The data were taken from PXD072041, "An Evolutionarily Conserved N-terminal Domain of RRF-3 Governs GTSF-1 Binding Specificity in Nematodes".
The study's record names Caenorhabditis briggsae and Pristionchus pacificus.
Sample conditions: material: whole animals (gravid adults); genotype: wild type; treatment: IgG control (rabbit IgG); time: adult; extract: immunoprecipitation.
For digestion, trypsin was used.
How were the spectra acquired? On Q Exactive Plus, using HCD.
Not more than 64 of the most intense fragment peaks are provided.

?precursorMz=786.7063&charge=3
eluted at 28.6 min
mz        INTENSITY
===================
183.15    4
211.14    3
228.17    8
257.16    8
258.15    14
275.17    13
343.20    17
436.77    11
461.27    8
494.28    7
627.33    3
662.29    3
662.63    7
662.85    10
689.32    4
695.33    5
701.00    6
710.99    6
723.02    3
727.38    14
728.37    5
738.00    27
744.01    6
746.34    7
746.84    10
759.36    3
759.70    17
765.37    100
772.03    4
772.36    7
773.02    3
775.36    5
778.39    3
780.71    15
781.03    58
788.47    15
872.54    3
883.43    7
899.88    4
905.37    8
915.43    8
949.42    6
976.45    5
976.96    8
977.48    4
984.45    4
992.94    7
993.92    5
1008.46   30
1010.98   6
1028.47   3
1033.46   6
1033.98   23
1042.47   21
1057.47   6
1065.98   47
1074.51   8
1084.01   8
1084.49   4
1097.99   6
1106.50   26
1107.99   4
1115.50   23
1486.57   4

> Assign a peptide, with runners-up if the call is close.
KVDGEM(ox)NDEAHEDRGVVSVQK
Estimated confidence: near certain
Runners-up: none

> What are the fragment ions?
765.37: parent-CH4SO^3; 781.03: parent-NH3^3; 1065.98: y19^2; 1008.46: y18^2; 1106.50: b20^2; 1033.98: b19-NH3^2; 1115.50: y20^2; 1042.47: b19^2; 343.20: b3; 780.71: parent-H2O^3; 258.15: y2-NH3; 727.38: y13^2; 275.17: y2; 436.77: y8^2; 662.85: y12^2; 257.16: y2-H2O; 228.17: b2; 915.43: y16^2; 905.37: b8; 461.27: y4; 494.28: y9^2; 992.94: b18^2; 883.43: y16-CH4SO^2; 1057.47: y19-NH3^2; 949.42: b17^2; 1033.46: b19-H2O^2; 744.01: y20^3; 710.99: y19^3; 1097.99: b20-NH3^2; 899.88: b16^2; 1486.57: b13; 211.14: b2-NH3; 872.54: y8; 627.33: y11^2